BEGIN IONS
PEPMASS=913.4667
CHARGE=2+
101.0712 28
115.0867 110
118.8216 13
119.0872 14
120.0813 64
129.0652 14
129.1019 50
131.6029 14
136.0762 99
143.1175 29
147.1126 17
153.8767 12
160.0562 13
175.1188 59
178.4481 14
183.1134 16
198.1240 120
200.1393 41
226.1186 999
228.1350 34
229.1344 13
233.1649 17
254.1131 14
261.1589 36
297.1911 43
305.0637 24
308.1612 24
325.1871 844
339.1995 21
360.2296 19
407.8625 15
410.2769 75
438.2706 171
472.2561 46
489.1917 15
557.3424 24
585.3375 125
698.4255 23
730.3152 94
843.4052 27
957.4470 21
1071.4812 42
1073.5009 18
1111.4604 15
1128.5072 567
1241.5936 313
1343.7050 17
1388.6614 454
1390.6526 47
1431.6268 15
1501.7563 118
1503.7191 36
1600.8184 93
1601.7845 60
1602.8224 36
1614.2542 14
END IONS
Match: PQVIFIGNNISSSYMR
Chance of being right: 99%
Lower-ranked matches: none found
Mods: none
Calculated mass: 1824.9193 Da
Intensity explained: 86%
Bonds covered: 10 of 15
Protein match: Glucose-6-phosphate isomerase (pgi, P80860)
Protein positions: 111-126
Taxon: Bacillus subtilis
Measured neutral mass: 1824.919 Da
Stretches of unproven order: P1-Q2, S11-M15
Interpreted peaks:
b2	226.1186
b3	325.1871
y10	1128.5072
y12	1388.6614
y11	1241.5936
b4	438.2706
b5	585.3375
a2	198.1240
y13	1501.7563
immonium Y	136.0762
y6	730.3152
y14	1600.8184
a4	410.2769
immonium F	120.0813
y1	175.1188
a3	297.1911
y9	1071.4812
int. QV-CO	200.1393
int. IF	261.1589
int. QV	228.1350
immonium Q	101.0712
y7	843.4052
b3-NH3	308.1612
a5	557.3424
b6	698.4255
y8	957.4470
int. VIF	360.2296
int. IF-CO	233.1649

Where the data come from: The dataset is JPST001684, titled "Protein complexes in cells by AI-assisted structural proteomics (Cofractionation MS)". Taxonomy: Bacillus subtilis subsp. subtilis str. 168. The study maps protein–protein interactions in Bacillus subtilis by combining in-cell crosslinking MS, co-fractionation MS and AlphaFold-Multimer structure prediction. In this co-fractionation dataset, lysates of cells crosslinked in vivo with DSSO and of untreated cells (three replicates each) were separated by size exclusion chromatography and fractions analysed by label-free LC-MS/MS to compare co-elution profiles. Sample conditions: strain: 168. Peptides were generated by digestion with trypsin. Instrument | Q Exactive.